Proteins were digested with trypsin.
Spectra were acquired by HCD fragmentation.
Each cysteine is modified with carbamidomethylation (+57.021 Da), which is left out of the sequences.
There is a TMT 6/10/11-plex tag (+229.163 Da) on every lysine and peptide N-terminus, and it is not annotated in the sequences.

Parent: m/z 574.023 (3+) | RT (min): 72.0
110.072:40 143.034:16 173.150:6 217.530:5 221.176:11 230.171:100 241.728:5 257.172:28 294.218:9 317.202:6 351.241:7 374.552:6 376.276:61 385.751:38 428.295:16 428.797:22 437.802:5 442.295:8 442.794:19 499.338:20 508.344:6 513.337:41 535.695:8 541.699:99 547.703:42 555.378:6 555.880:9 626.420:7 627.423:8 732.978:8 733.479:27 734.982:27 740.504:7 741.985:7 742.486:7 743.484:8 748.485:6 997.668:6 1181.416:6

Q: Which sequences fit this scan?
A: KNS(+79.97)ILLHK
Match confidence: confident, 99%
Other possibilities: none

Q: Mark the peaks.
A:
| m/z | ion |
|---|---|
| 110.072 | H immonium |
| 230.171 | cleaved tag |
| 257.172 | y2^2+ |
| 294.218 | b1^2+ |
| 351.241 | b2^2+ |
| 376.276 | y1 |
| 385.751 | b3-H3PO4^2+ |
| 442.295 | b4-H3PO4^2+ |
| 513.337 | y2 |
| 555.378 | b6-H3PO4^2+ |
| 626.420 | y3 |

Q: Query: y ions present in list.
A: y1, y2 and y3.